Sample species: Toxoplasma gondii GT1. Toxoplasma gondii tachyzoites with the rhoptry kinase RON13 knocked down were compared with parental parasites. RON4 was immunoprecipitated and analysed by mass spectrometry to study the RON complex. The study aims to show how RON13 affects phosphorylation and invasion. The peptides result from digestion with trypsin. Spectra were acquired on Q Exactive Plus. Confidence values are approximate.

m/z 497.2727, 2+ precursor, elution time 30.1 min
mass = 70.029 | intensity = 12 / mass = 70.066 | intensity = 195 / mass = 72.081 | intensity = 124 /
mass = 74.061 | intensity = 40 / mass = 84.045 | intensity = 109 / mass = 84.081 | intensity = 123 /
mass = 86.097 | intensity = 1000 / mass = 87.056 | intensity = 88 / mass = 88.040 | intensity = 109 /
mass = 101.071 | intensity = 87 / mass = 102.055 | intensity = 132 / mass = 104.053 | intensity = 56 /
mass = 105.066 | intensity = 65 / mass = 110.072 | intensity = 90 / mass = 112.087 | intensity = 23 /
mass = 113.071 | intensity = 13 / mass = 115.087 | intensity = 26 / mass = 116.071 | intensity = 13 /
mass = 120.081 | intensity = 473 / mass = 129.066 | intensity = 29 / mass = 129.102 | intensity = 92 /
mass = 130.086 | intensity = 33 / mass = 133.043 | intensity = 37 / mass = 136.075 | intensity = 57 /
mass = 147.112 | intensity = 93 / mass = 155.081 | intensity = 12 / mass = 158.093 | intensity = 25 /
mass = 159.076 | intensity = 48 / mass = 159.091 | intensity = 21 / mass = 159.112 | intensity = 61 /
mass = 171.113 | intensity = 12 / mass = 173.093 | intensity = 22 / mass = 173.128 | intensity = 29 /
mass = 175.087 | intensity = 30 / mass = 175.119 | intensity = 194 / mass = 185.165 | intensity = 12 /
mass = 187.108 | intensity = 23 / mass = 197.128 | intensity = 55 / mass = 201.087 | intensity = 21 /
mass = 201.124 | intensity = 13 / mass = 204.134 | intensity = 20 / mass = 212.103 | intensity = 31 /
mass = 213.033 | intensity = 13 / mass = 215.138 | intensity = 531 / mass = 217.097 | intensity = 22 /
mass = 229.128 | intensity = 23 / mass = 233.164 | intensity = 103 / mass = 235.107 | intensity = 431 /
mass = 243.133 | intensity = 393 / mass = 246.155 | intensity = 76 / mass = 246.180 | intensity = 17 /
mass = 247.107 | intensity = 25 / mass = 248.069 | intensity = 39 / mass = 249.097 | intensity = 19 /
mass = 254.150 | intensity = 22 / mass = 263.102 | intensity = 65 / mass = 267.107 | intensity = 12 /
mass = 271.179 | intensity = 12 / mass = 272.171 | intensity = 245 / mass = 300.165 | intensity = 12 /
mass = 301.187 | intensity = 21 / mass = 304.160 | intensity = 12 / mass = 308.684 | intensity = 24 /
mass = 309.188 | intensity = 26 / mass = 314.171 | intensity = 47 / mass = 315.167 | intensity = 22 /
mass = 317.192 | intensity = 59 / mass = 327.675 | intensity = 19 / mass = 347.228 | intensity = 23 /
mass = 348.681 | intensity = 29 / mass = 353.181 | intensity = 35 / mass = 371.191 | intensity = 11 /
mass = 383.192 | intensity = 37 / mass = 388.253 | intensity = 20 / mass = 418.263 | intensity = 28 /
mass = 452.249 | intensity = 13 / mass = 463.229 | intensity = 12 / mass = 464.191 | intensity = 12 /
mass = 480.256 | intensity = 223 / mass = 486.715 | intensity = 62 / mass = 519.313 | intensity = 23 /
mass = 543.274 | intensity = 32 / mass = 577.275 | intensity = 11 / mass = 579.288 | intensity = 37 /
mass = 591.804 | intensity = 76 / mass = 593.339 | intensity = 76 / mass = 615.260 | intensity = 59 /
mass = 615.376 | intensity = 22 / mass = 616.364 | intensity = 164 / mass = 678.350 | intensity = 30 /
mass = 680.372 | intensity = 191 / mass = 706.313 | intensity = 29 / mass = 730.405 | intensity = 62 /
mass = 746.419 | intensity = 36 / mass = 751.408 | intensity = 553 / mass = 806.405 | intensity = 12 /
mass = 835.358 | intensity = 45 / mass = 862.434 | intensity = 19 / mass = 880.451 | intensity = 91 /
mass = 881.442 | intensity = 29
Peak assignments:
immonium E-H2O: 84.045
immonium L/I: 86.097
immonium E: 102.055
immonium R-NH3: 112.087
immonium Y: 136.075
y1-NH3: 158.093
AS internal: 159.076
EA-CO internal: 173.093
SI-CO internal: 173.128
y1: 175.119
EA internal: 201.087
SI internal: 201.124
a2: 215.138
y2-NH3: 229.128
YA internal: 235.107
b2: 243.133
y2: 246.155
y3-NH3: 300.165
b3: 314.171
y3: 317.192
b4-H2O: 383.192
y4-NH3: 463.229
y4: 480.256
y5: 593.339
y6: 680.372
y7: 751.408
y8-H2O: 862.434
y8: 880.451
Sequences that fit:
1) LEASIYAAR | 99%
Modifications: none
Theoretical neutral mass: 992.5291 Da
Intensity explained: 55%
Species: Toxoplasma gondii
Observed mass: 992.531 Da